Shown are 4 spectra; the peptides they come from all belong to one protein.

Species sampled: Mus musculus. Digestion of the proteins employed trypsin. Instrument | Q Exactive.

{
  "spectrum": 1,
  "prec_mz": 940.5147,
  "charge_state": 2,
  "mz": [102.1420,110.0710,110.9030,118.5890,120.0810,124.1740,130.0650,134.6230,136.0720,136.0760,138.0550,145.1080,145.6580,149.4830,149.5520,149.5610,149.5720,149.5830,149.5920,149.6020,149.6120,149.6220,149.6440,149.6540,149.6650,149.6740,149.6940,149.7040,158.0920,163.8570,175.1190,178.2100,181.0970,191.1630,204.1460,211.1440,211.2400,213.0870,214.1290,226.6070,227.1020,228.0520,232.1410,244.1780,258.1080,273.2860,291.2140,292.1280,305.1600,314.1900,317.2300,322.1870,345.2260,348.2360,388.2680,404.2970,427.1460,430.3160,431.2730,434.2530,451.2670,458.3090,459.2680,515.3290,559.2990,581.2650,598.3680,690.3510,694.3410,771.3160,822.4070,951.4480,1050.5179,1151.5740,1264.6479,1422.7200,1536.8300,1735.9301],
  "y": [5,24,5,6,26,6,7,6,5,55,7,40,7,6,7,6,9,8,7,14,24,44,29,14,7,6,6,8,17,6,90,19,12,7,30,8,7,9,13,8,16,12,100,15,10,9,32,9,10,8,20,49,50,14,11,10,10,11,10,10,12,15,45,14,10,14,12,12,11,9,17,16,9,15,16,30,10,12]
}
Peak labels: 232.1410 = b1 | 175.1190 = y1 | 136.0760 = immonium Y | 345.2260 = b2 | 145.1080 = intact tag | 1422.7200 = y12 | 204.1460 = a1 | 317.2300 = a2 | 822.4070 = y6 | 158.0920 = y1-17 | 1264.6479 = y10 | 951.4480 = y7 | 1151.5740 = y9 | 458.3090 = b3 | 581.2650 = y4 | 515.3290 = b4 | 598.3680 = b5-18 | 694.3410 = y5 | 430.3160 = a3 | 258.1080 = internal-EQ | 1050.5179 = y8 | 292.1280 = internal-YQ
Proposed peptides:
#1 (itraq4)-SILGTLTVEQIYQDR, almost certain

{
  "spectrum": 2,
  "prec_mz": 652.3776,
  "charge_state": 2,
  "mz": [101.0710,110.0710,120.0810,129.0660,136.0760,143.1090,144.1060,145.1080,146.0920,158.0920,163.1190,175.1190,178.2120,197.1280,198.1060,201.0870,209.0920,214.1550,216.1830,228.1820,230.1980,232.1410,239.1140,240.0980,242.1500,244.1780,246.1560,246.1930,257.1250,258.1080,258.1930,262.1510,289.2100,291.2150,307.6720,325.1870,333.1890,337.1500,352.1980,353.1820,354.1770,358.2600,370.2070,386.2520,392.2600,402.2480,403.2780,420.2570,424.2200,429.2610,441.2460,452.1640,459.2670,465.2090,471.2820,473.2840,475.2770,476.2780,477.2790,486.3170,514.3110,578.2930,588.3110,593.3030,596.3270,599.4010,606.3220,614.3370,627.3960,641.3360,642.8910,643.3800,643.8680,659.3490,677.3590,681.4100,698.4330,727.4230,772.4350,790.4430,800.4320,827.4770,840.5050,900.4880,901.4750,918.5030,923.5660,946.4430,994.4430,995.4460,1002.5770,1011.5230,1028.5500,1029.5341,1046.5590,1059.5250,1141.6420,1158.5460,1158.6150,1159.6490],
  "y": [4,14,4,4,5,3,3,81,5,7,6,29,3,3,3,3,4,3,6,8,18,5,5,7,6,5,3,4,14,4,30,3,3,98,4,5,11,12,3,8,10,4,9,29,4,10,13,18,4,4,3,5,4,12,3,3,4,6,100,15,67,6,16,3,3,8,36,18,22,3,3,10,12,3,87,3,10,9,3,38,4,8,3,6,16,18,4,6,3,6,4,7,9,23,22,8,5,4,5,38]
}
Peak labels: 477.2790 = y3 | 291.2150 = y1 | 677.3590 = y5 | 145.1080 = intact tag | 514.3110 = b3 | 790.4430 = y6 | 606.3220 = y4 | 258.1930 = b1 | 386.2520 = b2 | 1029.5341 = y8-17 | 1046.5590 = y8 | 627.3960 = b4 | 230.1980 = a1 | 918.5030 = y7 | 420.2570 = y2 | 901.4750 = y7-17 | 588.3110 = y4-18 | 486.3170 = a3 | 257.1250 = internal-QQ | 643.8680 = precursor-17^2+ | 402.2480 = y2-18 | 698.4330 = b5 | 370.2070 = internal-QQI | 1028.5500 = y8-18 | 827.4770 = b6 | 599.4010 = a4 | 240.0980 = internal-AEG-18 | 242.1500 = internal-QI | 900.4880 = y7-18 | 258.1080 = internal-AEG | 101.0710 = immonium Q | 358.2600 = a2 | 459.2670 = y3-18 | 214.1550 = internal-QI-28 | 772.4350 = y6-18 | 681.4100 = b5-17 | 659.3490 = y5-18 | 201.0870 = internal-AE | 441.2460 = internal-QQIA
Proposed peptides:
#1 (itraq4)-IQQIAEGEK(itraq4), almost certain

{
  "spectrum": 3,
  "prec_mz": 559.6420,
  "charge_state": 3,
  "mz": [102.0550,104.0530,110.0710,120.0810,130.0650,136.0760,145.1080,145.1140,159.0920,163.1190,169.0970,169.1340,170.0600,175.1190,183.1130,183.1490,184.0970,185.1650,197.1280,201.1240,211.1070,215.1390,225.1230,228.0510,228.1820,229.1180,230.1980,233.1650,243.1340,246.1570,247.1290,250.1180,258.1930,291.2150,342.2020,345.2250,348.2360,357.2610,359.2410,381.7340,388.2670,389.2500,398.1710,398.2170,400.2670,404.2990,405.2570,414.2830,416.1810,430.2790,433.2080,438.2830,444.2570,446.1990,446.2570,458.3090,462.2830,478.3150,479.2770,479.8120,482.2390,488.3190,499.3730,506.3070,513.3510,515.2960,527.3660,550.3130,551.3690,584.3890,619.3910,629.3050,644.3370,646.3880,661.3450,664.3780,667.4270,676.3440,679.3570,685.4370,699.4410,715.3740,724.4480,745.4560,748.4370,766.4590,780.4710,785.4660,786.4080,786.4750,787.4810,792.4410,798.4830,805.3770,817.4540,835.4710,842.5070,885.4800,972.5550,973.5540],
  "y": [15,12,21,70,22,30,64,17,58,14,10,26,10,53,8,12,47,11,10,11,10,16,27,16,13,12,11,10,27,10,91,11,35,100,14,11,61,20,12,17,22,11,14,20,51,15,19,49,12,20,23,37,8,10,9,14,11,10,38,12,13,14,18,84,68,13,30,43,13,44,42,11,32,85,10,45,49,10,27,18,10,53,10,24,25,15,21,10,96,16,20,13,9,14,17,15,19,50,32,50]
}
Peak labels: 291.2150 = y1 | 786.4080 = b7 | 145.1080 = intact tag | 348.2360 = y2 | 715.3740 = b6 | 885.4800 = b8 | 550.3130 = y4 | 479.2770 = y3 | 258.1930 = b1 | 644.3370 = b5 | 679.3570 = y5 | 102.0550 = immonium E | 342.2020 = internal-VIE | 515.2960 = b4 | 792.4410 = y6 | 104.0530 = immonium M | 230.1980 = a1 | 661.3450 = y5-18 | 446.2570 = y7^2+ | 444.2570 = b3
Proposed peptides:
#1 (itraq4)-IGEAEAAVIEAMGK(itraq4), almost certain

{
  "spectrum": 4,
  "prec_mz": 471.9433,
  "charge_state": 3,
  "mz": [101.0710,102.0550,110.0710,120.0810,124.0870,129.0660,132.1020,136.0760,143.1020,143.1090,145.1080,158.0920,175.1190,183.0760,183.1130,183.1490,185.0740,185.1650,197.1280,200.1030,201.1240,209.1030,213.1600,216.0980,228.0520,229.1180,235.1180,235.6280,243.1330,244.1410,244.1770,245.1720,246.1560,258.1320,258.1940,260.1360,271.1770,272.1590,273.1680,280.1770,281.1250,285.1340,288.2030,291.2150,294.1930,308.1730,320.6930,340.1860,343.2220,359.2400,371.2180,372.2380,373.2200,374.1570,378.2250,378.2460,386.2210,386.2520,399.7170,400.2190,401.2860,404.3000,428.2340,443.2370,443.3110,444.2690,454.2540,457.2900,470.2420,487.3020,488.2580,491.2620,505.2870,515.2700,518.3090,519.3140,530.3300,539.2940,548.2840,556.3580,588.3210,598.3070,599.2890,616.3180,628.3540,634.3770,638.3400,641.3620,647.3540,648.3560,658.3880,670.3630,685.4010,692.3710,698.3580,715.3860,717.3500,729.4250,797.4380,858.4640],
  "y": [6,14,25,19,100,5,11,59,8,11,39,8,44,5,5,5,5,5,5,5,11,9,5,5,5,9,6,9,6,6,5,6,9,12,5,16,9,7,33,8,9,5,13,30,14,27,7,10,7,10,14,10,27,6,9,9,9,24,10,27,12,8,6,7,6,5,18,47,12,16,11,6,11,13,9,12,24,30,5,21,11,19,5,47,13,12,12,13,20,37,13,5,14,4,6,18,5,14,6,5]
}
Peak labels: 457.2900 = b3 | 175.1190 = y1 | 145.1080 = intact tag | 273.1680 = b1 | 530.3300 = y4 | 386.2520 = b2 | 556.3580 = b4 | 685.4010 = b5 | 729.4250 = y6 | 102.0550 = immonium E | 641.3620 = y5-17 | 288.2030 = y2 | 658.3880 = y5 | 401.2860 = y3 | 271.1770 = y2-17 | 158.0920 = y1-17 | 320.6930 = y5-18^2+ | 245.1720 = a1 | 101.0710 = immonium Q | 858.4640 = y7
Proposed peptides:
#1 (itraq4)-QIAVEAQEILR, almost certain

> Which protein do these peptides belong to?
Flotillin-2 (Flot2, Q60634).

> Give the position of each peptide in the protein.
SILGTLTVEQIYQDR (113-127), QIAVEAQEILR (267-277), IQQIAEGEK (297-305), IGEAEAAVIEAMGK (322-335).

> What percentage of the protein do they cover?
The protein has 428 residues and they cover 49 of them (11%).